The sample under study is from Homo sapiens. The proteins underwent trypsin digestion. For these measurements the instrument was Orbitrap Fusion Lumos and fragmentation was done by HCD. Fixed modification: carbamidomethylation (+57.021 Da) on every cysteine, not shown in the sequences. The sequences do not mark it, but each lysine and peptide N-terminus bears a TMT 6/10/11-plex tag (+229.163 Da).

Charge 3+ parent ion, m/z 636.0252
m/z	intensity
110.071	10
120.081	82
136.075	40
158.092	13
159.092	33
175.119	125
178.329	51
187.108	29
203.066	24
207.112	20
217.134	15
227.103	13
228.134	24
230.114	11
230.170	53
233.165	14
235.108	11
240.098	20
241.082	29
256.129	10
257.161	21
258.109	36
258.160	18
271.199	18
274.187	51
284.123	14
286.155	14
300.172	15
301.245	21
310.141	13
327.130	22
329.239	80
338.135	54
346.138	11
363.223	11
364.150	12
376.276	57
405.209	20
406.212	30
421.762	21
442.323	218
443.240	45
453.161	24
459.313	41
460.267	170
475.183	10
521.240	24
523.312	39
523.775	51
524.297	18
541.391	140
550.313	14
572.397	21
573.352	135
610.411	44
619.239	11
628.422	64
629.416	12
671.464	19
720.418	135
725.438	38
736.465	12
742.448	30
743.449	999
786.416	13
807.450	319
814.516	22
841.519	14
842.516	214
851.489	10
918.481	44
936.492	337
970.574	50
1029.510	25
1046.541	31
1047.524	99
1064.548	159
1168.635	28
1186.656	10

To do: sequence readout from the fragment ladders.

The 3+ precursor at m/z 636.0252 corresponds to a neutral mass of 1905.054 Da.

Reading the y ions from the C-terminus, with water plus a proton (19.018) as the start:
y1 175.119: +156.101 = R
y2 274.187: +99.068 = V
y3 460.267: +186.080 = W
y4 573.352: +113.085 = L/I
y5 720.418: +147.066 = F
y6 807.450: +87.032 = S
y7 936.492: +129.042 = E
y8 1064.548: +128.056 = Q
The gap from the last y ion to the whole peptide (MH+) is 841.51, which corresponds to unidentified residues

From the N-terminus, the b series, with one proton (1.007) as its origin:
b1 329.239: +328.232 = V with the terminal +229.16
b2 442.323: +113.084 = L/I
b3 541.391: +99.068 = V
b4 628.422: +87.031 = S
b5 743.449: +115.027 = D
b6 842.516: +99.067 = V
b7 970.574: +128.058 = Q
b9 1186.656: +216.082 = a mass that would fit D + T, or E + S

Spectrum assigned to VIVSDVQESFIWVR (calc. 1905.056 Da). Telling L from I takes more than these masses.

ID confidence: 99%
Labelled peaks:
  743.449 b5
  936.492 y7
  807.450 y6
  442.323 b2
  842.516 b6
  460.267 y3
  1064.548 y8
  541.391 b3
  573.352 y4
  720.418 y5
  175.119 y1
  1047.524 y8-17
  120.081 immonium F
  329.239 b1
  628.422 b4
  230.170 intact tag
  523.775 y8-18(2+)
  274.187 y2
  970.574 b7
  443.240 y3-17
  918.481 y7-18
  610.411 b4-18
  725.438 b5-18
  258.109 int(QE)
  159.092 immonium W
  1046.541 y8-18
  187.108 int(VS)
  1168.635 b9-18
  203.066 int(SD)
  228.134 int(VQ)
  257.161 y2-17
  301.245 a1
  207.112 int(SF-28)
  240.098 int(QE-18)
  258.160 int(WV-28)
  300.172 int(IW)
  286.155 int(WV)
  158.092 y1-17
  364.150 int(ESF)
  235.108 int(SF)
  346.138 int(ESF-18)
  230.114 int(QE-28)
  1186.656 b9